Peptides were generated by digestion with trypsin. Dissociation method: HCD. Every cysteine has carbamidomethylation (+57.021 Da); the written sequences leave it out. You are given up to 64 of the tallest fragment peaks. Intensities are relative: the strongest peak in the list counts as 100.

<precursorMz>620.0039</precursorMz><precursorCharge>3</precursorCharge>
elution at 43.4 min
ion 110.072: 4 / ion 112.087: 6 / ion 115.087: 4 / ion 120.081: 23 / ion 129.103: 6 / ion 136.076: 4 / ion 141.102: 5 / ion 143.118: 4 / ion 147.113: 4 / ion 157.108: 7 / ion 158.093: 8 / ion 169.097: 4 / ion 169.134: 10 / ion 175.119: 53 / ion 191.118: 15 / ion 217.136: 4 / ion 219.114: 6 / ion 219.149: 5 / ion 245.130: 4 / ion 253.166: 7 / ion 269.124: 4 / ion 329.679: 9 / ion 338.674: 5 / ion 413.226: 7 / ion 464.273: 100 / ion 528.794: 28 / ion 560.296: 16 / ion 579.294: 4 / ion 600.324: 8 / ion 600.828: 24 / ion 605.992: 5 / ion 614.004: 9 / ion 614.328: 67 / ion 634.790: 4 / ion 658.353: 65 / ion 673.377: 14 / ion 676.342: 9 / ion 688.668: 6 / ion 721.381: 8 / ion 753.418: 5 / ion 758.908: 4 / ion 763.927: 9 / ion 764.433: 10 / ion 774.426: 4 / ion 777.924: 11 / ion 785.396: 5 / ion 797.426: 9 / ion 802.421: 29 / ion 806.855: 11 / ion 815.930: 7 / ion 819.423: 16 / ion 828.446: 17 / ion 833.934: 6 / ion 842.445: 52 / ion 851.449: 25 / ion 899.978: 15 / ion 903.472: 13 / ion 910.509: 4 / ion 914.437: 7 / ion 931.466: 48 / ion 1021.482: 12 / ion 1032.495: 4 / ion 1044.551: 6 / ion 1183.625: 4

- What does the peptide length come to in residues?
  16 residues long.

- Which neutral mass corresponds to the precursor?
  1856.990 Da, from (m/z − 1.00728) × 3.

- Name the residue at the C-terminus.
  Arginine (R)

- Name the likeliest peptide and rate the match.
  1) RANAFLEELRPGSLER (very high, 99%)

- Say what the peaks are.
  175.12 y1+; 658.35 y6+; 329.68 y6++; 464.27 y8++; 528.79 y9++; 758.91 y13++; 815.93 y14++; 851.45 y15++; 413.23 b4+; 560.30 b5+; 673.38 b6+; 802.42 b7+; 931.47 b8+; 1044.55 b9+; 600.83 b10++; 721.38 b13++; 777.92 b14++; 842.45 b15++; 157.11 y1-H2O+; 158.09 y1-NH3+; 797.43 y7-NH3+; 910.51 y8-NH3+; 785.40 b7-NH3+; 914.44 b8-NH3+; 1183.63 b10-NH3+; 833.93 b15-NH3++; 774.43 a7+; 903.47 a8+; 614.00 precursor-H2O+++; 614.33 precursor-NH3+++; 191.12 AF-CO internal; 219.11 AF internal; 112.09 immonium R-NH3; 120.08 immonium F

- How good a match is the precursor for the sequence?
  The m/z calculates to 620.0025, so the error is +2.2 ppm.